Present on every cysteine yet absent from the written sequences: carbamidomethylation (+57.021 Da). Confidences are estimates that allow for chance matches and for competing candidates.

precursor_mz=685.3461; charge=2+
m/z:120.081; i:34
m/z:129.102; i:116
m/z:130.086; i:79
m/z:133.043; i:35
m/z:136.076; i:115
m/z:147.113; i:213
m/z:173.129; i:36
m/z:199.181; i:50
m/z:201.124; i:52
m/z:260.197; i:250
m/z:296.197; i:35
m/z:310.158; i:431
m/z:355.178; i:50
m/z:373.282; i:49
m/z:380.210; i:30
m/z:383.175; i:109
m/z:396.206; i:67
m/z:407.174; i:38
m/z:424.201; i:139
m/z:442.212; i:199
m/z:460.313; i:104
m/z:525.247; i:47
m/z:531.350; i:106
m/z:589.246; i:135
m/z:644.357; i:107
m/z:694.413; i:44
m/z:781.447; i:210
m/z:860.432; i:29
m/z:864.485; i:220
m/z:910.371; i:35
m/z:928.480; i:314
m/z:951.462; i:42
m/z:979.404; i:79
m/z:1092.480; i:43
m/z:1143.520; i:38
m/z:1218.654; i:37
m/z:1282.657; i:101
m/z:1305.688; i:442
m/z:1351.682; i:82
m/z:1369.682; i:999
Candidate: SK(+226.08)M(+15.99)SYASILK
P(correct): 90%
PTMs: biotinylation on K2 and oxidation on M3
Chemical formula: C60H100N14O18S2
Calculated mass: 1368.6781 Da
Explained intensity: 70%
Bond coverage: 9 of 9
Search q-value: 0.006
Precursor neutral mass: 1368.678 Da
Order taken from the database: none
Fragment assignments: 129.10 -> y1-18; 130.09 -> y1-17; 136.08 -> imm(Y); 147.11 -> y1; 173.13 -> internal-SI-28; 201.12 -> internal-SI; 260.20 -> y2; 373.28 -> y3; 424.20 -> b2-18; 442.21 -> b2; 460.31 -> y4; 525.25 -> b3-64; 531.35 -> y5; 589.25 -> b3; 694.41 -> y6; 781.45 -> y7; 864.49 -> y8-64; 910.37 -> b6; 928.48 -> y8; 979.40 -> b7-18; 1092.48 -> b8-18; 1218.65 -> y9-64; 1282.66 -> y9; 1369.68 -> parent

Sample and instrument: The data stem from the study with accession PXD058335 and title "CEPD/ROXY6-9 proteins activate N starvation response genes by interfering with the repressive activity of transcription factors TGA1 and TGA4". The sample comes from Arabidopsis thaliana. Sample details: strain: Col-0; material: root; treatment: biotin 150 µM, 1 h; extract: streptavidin pull-down of biotinylated proteins. Protease used: trypsin. Mass spectrometer used: Q Exactive HF. Fragments with a clear isotope pattern were recalculated as singly charged ions.